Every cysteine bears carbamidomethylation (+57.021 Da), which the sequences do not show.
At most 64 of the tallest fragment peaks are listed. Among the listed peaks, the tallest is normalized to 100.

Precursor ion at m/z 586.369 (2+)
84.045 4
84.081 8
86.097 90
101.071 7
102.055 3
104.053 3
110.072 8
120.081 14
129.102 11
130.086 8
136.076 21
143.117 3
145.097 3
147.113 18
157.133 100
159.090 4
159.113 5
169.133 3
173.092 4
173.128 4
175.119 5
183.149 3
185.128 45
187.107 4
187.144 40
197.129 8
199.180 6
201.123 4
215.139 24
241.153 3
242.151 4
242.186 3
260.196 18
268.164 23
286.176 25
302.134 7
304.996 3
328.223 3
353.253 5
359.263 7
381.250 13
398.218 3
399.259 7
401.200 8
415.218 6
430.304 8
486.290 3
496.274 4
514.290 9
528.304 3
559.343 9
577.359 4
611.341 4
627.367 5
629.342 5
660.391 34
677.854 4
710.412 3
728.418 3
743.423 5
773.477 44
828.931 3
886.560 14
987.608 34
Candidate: AITLLTEAVLK [99%]
Molecular formula: C54H98N12O16
Intensity explained: 79%
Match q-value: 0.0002
Precursor neutral mass: 1170.723 Da
Order taken from the database: A1-I2
Identified fragments: {"84.05": "immonium E-H2O", "84.08": "immonium K-NH3", "86.10": "immonium L/I", "102.06": "immonium E", "129.10": "y1-H2O", "130.09": "y1-NH3", "147.11": "y1", "157.13": "a2", "185.13": "b2", "187.14": "internal IT-CO", "197.13": "internal IT-H2O", "215.14": "internal IT", "242.19": "y2-H2O", "260.20": "y2", "268.16": "b3-H2O", "286.18": "b3", "302.13": "internal TEA", "328.22": "internal ITL", "359.26": "y3", "381.25": "b4-H2O", "399.26": "b4", "401.20": "internal TEAV", "415.22": "internal LTEA", "430.30": "y4", "559.34": "y5", "577.36": "prec-H2O 2+", "660.39": "y6", "773.48": "y7", "886.56": "y8", "987.61": "y9"}

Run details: Peptides were produced with trypsin as the protease. Precursors were fragmented using HCD; instrument: Q Exactive HF-X.